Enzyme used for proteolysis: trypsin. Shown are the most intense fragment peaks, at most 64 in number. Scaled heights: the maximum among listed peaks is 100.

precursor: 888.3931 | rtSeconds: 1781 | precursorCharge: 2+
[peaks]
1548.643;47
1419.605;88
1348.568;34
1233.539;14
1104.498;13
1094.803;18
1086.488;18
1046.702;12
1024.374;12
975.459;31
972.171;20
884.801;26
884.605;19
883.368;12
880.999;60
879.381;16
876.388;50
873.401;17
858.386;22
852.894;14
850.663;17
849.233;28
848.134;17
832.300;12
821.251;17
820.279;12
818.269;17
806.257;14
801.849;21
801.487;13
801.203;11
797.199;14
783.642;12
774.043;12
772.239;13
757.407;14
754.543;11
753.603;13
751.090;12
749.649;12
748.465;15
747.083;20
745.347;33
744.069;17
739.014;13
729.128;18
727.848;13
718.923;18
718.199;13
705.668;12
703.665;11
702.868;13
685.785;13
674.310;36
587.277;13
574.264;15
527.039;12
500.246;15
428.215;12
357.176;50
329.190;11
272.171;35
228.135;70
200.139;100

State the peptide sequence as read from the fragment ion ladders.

With a charge of 2+, the precursor at m/z 888.3931 amounts to 1774.772 Da as a neutral molecule.

The y ions, taken from the C-terminus, build up from water plus a proton (19.018):
y? 500.246: +481.228 = a gap, not read here
y? 587.277: +87.031 = S
y? 674.310: +87.033 = S
y? 745.347: +71.037 = A
y? 876.388: +131.041 = M
y? 975.459: +99.071 = V
y? 1104.498: +129.039 = E
y? 1233.539: +129.041 = E
y? 1348.568: +115.029 = D
y? 1419.605: +71.037 = A
y? 1548.643: +129.038 = E
Last y ion to whole peptide (MH+): 227.14 = possibly A + R, or L/I + N, or Q + V

Beginning at a proton (1.007), read the b ions from the N-terminus:
b2 228.135: +227.128 = possibly A + R, or L/I + N, or Q + V
b3 357.176: +129.041 = E
b4 428.215: +71.039 = A

So far the sequence reads <227.128>EADEEVMASS<481.228>, with masses in place of the unread parts.

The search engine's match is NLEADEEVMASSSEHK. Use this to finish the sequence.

NL accounts for the 227.128 gap (calc. 227.127).
SEHK accounts for the 481.228 gap (calc. 481.228).
Total: 1774.768 Da calculated, 1774.772 Da from the precursor.

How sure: 99%
Fragment assignments:
| m/z | ion |
|---|---|
| 500.246 | y4+ |
| 587.277 | y5+ |
| 674.310 | y6+ |
| 745.347 | y7+ |
| 876.388 | y8+ |
| 975.459 | y9+ |
| 1104.498 | y10+ |
| 1233.539 | y11+ |
| 1348.568 | y12+ |
| 1419.605 | y13+ |
| 1548.643 | y14+ |
| 228.135 | b2+ |
| 357.176 | b3+ |
| 428.215 | b4+ |
| 1086.488 | y10-H2O+ |
| 883.368 | b8-NH3+ |
| 200.139 | a2+ |
| 879.381 | prec-H2O++ |